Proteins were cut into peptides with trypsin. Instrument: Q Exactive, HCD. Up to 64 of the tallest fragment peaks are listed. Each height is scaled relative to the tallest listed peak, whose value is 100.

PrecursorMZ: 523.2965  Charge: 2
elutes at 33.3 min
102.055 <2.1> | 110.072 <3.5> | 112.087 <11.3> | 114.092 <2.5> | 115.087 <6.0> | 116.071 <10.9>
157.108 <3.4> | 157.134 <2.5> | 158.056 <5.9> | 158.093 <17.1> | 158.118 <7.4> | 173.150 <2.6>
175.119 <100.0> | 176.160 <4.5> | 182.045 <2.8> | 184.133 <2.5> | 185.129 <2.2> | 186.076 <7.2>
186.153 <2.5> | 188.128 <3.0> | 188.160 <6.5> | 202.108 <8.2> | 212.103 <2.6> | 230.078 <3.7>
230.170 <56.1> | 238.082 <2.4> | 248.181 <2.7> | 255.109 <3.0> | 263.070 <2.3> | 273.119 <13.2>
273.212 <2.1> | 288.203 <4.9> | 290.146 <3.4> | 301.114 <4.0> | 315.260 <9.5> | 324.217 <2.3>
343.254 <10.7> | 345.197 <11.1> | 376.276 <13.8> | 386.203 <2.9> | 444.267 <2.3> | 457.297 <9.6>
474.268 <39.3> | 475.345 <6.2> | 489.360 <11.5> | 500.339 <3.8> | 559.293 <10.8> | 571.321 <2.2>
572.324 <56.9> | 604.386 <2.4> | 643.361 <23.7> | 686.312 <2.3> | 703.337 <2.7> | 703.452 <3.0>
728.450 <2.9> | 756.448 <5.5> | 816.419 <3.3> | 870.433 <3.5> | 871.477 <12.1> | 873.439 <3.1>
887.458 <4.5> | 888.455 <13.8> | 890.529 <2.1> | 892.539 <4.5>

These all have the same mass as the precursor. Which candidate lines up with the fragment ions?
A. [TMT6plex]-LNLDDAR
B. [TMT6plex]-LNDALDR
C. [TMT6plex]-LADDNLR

B fits best. The b and y ions that match come to 5 for A, 10 for B and 5 for C.

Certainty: 99%
Peak annotations:
m/z 175.119: y_1
m/z 290.146: y_2
m/z 474.268: y_4
m/z 703.337: y_6
m/z 343.254: b_1
m/z 457.297: b_2
m/z 572.324: b_3
m/z 643.361: b_4
m/z 756.448: b_5
m/z 871.477: b_6
m/z 157.108: y_1-H2O
m/z 158.093: y_1-NH3
m/z 273.119: y_2-NH3
m/z 386.203: y_3-NH3
m/z 686.312: y_6-NH3
m/z 315.260: a_1
m/z 728.450: a_5
m/z 157.134: int AL-CO
m/z 185.129: int AL
m/z 230.078: int ND
m/z 301.114: int NDA
m/z 112.087: Imm-R-NH3
m/z 230.170: whole tag